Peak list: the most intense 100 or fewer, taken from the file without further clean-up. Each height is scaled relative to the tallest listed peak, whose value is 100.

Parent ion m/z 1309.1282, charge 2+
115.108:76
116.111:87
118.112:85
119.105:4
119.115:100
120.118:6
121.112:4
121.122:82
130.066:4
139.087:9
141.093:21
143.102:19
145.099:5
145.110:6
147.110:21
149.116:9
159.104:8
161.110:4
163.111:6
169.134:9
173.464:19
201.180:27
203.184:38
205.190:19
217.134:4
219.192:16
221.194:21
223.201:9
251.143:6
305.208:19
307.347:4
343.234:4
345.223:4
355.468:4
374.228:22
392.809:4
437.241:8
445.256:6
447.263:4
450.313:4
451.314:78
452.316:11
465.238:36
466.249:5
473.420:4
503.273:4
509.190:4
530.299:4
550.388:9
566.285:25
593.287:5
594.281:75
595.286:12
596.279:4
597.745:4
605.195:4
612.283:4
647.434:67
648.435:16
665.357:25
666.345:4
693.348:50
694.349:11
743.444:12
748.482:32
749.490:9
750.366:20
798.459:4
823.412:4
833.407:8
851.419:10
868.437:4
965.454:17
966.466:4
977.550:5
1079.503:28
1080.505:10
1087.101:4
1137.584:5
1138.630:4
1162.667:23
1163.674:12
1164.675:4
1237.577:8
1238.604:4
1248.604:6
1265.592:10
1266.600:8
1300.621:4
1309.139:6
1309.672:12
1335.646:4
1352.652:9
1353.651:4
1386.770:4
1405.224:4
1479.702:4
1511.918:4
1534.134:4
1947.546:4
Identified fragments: y(1) 451.314 | y(2) 550.388 | y(3) 647.434 | y(4) 748.482 | y(6) 977.550 | y(7) 1137.584 | y(9) 1352.652 | b(1) 465.238 | b(2) 594.281 | b(3) 693.348 | b(4) 750.366 | b(5) 851.419 | b(6) 965.454 | b(7) 1079.503 | b(8) 1265.592 | y(8)-NH3 1248.604 | y(9)-NH3 1335.646 | b(5)-H2O 833.407 | a(1) 437.241 | a(2) 566.285 | a(3) 665.357 | a(8) 1237.577 | precursor-NH3++ 1300.621 | whole tag 305.208 | reporter ion 115.108 | reporter ion 116.111 | reporter ion 118.112 | reporter ion 119.105 | reporter ion 119.115 | reporter ion 120.118 | reporter ion 121.112 | reporter ion 121.122 | y(1) isotope 452.316 | b(2) isotope 595.286 | y(3) isotope 648.435 | b(3) isotope 694.349 | y(4) isotope 749.490 | b(7) isotope 1080.505 | b(8) isotope 1266.600 | y(9) isotope 1353.651
Candidate peptides: {"[iTRAQ8plex]-C[Carbamidomethyl]EVGTNNWSQC[Carbamidomethyl]NDTPVK[iTRAQ8plex]": "99%"}
Modified residues: an iTRAQ 8-plex tag on the N-terminus, carbamidomethylation on C1, carbamidomethylation on C11 and an iTRAQ 8-plex tag on K17
Chemical formula: C95[13C]14H173N31[15N]2O37S2
Error: -4.0 ppm
Share of listed intensity explained: 68%
Cleavages seen: 14 of 16

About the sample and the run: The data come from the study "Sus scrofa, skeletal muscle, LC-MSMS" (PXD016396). The sample was taken from Sus scrofa domesticus. Sample details: run type: fraction series; strain: Duroc x Landrace x Large White crossbred; material: longissimus dorsi skeletal muscle; multiplexed diets: control (1.31% lysine), lysine deficiency (0.83% lysine), lysine rescue, pooled reference; fraction: 10. Cleavage enzyme: trypsin. The instrument was Orbitrap Fusion, and the fragmentation method was HCD.